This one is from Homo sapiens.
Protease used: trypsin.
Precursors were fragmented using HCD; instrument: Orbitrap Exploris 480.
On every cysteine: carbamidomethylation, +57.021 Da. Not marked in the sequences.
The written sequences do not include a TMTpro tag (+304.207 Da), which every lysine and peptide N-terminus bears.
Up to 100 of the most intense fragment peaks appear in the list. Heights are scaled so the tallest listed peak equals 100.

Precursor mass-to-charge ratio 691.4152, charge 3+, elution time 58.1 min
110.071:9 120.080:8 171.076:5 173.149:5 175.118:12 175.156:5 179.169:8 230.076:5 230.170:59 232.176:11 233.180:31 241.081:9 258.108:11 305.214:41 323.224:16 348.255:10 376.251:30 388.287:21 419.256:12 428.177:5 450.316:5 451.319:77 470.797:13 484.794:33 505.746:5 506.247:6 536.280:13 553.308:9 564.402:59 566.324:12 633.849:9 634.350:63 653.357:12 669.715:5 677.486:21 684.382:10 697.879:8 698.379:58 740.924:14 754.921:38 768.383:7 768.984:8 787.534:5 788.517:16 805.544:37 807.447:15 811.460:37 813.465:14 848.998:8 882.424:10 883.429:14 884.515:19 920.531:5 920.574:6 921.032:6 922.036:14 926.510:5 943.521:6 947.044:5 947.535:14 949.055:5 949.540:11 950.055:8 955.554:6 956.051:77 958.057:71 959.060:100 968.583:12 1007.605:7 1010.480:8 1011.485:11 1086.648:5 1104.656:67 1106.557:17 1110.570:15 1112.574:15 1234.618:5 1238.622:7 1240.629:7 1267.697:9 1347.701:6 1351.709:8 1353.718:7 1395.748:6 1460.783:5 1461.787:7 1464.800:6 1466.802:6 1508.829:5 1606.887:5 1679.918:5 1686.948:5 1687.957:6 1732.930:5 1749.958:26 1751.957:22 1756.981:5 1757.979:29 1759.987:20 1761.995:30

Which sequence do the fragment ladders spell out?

A precursor at m/z 691.4152 with charge 3+ means a neutral mass of 2071.224 Da.

y-ion series, C-terminus onward, starting at 19.018 (water plus a proton):
y1 451.319: +432.301 = K(+304.21)
y2 564.402: +113.083 = L/I
y3 677.486: +113.084 = L/I
y4 805.544: +128.058 = Q
y5 920.574: +115.030 = D
y6 1007.605: +87.031 = S
y7 1104.656: +97.051 = P
Going from the last y ion to the whole peptide (MH+): 967.58 = an unassigned stretch

b ions: N-terminus first, starting mass one proton (1.007):
b1 376.251: +375.244 = A with the terminal +304.21
b2 536.280: +160.029 = C(+57.02)
b3 968.583: +432.303 = K(+304.21)
b ion 1267.697: +299.114 = an unassigned stretch
b ion 1395.748: +128.051 = Q
b ion 1508.829: +113.081 = L/I
Step from the final b ion to the whole peptide (MH+ - H2O): 545.39 = tentatively K(+304.21) + L/I, order unknown

Assigned peptide ACKPSDQILK, theoretical mass 2071.228 Da. These steps cannot tell L from I.

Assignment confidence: 99%
Peak identities:
| m/z | ion |
|---|---|
| 305.214 | whole tag |
| 348.255 | a1 |
| 376.251 | b1 |
| 428.177 | internal-PSDQ |
| 451.319 | y1 |
| 484.794 | b3(2+) |
| 536.280 | b2 |
| 564.402 | y2 |
| 634.350 | b6(2+) |
| 677.486 | y3 |
| 698.379 | b7(2+) |
| 754.921 | b8(2+) |
| 768.984 | y8(2+) |
| 787.534 | y4-H2O |
| 788.517 | y4-NH3 |
| 805.544 | y4 |
| 811.460 | b9(2+) |
| 848.998 | y9(2+) |
| 920.574 | y5 |
| 968.583 | b3 |
| 1007.605 | y6 |
| 1086.648 | y7-H2O |
| 1104.656 | y7 |
| 1267.697 | b6 |
| 1395.748 | b7 |
| 1508.829 | b8 |